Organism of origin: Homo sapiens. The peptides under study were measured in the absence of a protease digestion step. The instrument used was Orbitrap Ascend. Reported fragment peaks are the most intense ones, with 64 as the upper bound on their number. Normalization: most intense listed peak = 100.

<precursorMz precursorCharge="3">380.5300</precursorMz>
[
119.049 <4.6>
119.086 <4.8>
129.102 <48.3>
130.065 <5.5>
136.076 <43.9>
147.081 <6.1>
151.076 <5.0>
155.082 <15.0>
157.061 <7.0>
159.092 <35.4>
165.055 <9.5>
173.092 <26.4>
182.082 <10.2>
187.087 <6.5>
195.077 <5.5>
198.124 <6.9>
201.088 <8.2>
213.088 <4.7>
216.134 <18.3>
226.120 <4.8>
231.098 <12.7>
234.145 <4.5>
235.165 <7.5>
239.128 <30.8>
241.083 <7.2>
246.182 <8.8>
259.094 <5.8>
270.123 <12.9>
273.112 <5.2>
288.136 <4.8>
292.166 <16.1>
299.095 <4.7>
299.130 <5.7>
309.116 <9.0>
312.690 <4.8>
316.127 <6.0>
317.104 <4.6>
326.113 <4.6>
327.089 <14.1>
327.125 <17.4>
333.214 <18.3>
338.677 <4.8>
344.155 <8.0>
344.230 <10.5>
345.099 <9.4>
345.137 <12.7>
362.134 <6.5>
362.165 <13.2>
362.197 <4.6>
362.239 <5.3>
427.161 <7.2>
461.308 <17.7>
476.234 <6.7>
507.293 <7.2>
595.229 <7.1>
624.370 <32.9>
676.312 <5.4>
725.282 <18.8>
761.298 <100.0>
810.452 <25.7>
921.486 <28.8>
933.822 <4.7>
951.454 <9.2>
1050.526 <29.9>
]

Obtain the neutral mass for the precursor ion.
Subtract 1.00728 from the m/z and multiply the result by 3: 1138.568 Da.

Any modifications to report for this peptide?
No modifications to list.

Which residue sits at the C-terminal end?
Valine, symbol V.

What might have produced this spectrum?
AEEWYKSKV
Certainty: 99%

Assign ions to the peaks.
136.076 imm. Y, 159.092 imm. W, 173.092 a2, 201.088 b2, 246.182 y2, 312.690 y5 2+, 333.214 y3, 344.230 int(KSK), 461.308 y4, 507.293 int(YKSK), 624.370 y5, 810.452 y6, 921.486 y7-H2O, 1050.526 y8-H2O

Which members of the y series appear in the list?
y2, y3, y4, y5 and y6.

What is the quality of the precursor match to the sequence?
The computed m/z is 380.5292; the error is therefore +2.0 ppm.

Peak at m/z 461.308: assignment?
The peak at m/z 461.308 belongs to y4, i.e. the last 4 residues (KSKV), charge 1+.

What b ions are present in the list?
b2.